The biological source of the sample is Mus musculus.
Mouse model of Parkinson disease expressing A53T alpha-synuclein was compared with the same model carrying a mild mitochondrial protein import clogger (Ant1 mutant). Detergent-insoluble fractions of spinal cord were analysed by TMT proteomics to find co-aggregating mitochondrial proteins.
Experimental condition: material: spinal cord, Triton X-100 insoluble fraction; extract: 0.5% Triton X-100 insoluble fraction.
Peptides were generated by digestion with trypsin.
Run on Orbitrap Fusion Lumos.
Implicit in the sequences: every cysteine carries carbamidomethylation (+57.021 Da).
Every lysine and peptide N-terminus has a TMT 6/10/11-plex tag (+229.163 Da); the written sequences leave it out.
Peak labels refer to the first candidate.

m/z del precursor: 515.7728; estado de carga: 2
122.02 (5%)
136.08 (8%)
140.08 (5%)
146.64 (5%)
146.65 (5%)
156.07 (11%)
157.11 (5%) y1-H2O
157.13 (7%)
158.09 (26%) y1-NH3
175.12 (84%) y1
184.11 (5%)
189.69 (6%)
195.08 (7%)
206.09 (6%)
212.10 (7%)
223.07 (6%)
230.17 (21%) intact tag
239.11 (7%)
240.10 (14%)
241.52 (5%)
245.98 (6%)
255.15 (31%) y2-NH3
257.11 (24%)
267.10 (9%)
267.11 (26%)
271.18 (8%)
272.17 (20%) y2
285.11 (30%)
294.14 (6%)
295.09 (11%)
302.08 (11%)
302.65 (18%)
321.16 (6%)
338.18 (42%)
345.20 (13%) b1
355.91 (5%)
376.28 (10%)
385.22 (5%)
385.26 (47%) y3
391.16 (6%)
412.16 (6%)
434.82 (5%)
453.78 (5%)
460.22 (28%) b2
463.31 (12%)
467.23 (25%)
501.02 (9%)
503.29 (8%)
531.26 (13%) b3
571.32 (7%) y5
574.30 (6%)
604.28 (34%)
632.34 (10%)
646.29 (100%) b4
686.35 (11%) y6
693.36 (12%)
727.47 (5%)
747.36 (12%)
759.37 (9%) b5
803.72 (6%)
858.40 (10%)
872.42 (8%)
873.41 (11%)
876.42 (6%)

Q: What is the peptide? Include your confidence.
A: DDADLPR, confident, 99%